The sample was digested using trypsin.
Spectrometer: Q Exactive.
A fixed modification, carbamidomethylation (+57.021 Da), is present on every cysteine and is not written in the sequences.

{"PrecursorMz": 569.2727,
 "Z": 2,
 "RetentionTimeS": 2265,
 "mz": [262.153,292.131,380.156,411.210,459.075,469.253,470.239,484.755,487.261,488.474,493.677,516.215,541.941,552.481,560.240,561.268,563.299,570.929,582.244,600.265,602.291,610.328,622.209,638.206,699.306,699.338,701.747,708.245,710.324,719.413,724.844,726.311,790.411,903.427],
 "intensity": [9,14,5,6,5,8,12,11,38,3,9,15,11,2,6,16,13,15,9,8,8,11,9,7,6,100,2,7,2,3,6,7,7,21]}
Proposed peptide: SFGFPDPQSR, firm
Molecular formula: C51H72N14O16
Calculated monoisotopic mass: 1136.5251 Da
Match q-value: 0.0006
Order not shown by the fragments: S1-F2, P7-Q8, S9-R10
Annotated peaks: 262.153 [y(2)+] | 292.131 [b(3)+] | 469.253 [y(4)-H2O+] | 470.239 [y(4)-NH3+] | 487.261 [y(4)+] | 602.291 [y(5)+] | 699.338 [y(6)+] | 903.427 [y(8)+]